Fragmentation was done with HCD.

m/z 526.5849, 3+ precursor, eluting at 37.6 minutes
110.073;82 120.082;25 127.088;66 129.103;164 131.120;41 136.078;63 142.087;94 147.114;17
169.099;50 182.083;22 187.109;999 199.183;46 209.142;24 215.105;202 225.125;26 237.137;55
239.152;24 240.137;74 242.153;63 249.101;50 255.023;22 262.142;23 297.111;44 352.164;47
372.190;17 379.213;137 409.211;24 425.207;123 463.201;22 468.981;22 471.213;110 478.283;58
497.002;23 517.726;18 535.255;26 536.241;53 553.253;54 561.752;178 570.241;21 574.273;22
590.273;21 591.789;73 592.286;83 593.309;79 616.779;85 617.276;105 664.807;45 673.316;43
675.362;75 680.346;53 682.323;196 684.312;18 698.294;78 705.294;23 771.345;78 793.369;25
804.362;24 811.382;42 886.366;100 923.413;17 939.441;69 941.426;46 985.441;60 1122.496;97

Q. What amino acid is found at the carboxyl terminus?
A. It is tyrosine (Y).

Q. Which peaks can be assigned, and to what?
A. y1 (182.083) | y2 (297.111) | y3 (425.207) | y5 (684.312) | y6 (771.345) | y7 (886.366) | y8 (985.441) | y9 (1122.496) | y9(2+) (561.752) | y11(2+) (682.323) | b2 (215.105) | b5 (593.309) | y4-18 (535.255) | y4-17 (536.241) | y10-18(2+) (616.779) | y10-17(2+) (617.276) | y11-18(2+) (673.316) | b6-17 (675.362) | a2 (187.109) | int HV-28 (209.142) | int HV (237.137) | int LQ (242.153) | int HVD (352.164) | int QKD (372.190) | int LQH (379.213) | int VLQH (478.283) | H immonium (110.073) | Y immonium (136.078)

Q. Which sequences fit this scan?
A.
#1 DVLQHVDSMQKDY: 99%

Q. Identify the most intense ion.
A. The peak at m/z 187.109 is assigned to a2, which represents the first 2 residues (DV), charge 1+, minus CO.